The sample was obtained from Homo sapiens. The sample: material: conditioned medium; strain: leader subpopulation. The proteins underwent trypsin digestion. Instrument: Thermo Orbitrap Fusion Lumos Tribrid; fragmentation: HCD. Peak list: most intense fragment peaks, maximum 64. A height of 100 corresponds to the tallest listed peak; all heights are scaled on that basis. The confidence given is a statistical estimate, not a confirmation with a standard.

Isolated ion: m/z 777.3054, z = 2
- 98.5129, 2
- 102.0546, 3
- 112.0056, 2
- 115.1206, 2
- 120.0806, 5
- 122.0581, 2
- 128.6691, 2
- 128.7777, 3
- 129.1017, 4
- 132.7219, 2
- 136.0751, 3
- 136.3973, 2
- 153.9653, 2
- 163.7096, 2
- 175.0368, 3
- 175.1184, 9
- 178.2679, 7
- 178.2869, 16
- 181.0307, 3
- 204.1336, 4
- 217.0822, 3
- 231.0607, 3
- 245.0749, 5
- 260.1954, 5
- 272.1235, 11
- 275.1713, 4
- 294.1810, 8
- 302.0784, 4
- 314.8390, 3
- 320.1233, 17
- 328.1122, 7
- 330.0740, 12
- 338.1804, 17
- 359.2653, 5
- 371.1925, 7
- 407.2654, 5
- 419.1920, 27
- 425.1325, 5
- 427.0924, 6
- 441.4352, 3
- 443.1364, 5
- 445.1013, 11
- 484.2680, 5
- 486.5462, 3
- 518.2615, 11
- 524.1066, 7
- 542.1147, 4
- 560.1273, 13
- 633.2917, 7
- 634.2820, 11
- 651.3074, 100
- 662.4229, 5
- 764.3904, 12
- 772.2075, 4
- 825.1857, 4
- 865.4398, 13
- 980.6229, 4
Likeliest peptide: C[Pyro-carbamidomethyl]GEDDETIPSEYR, 0.70; anything else, 0.30
Measured neutral mass: 1552.596 Da
Explained peaks:
- 98.5129, 2 = ?
- 102.0546, 3 = imm E
- 112.0056, 2 = ?
- 115.1206, 2 = ?
- 120.0806, 5 = ?
- 122.0581, 2 = ?
- 128.6691, 2 = ?
- 128.7777, 3 = ?
- 129.1017, 4 = ?
- 132.7219, 2 = ?
- 136.0751, 3 = imm Y
- 136.3973, 2 = ?
- 153.9653, 2 = ?
- 163.7096, 2 = ?
- 175.0368, 3 = ?
- 175.1184, 9 = y1
- 178.2679, 7 = ?
- 178.2869, 16 = ?
- 181.0307, 3 = ?
- 204.1336, 4 = ?
- 217.0822, 3 = SE internal
- 231.0607, 3 = DD internal
- 245.0749, 5 = ED internal
- 260.1954, 5 = ?
- 272.1235, 11 = ?
- 275.1713, 4 = ?
- 294.1810, 8 = ?
- 302.0784, 4 = a3
- 314.8390, 3 = ?
- 320.1233, 17 = ?
- 328.1122, 7 = ?
- 330.0740, 12 = b3
- 338.1804, 17 = y2
- 359.2653, 5 = ?
- 371.1925, 7 = ?
- 407.2654, 5 = ?
- 419.1920, 27 = ?
- 425.1325, 5 = ?
- 427.0924, 6 = b4-18
- 441.4352, 3 = ?
- 443.1364, 5 = ?
- 445.1013, 11 = b4
- 484.2680, 5 = ?
- 486.5462, 3 = ?
- 518.2615, 11 = ?
- 524.1066, 7 = ?
- 542.1147, 4 = b5-18
- 560.1273, 13 = b5
- 633.2917, 7 = y5-18
- 634.2820, 11 = y5-17
- 651.3074, 100 = y5
- 662.4229, 5 = ?
- 764.3904, 12 = y6
- 772.2075, 4 = b7-18
- 825.1857, 4 = ?
- 865.4398, 13 = y7
- 980.6229, 4 = ?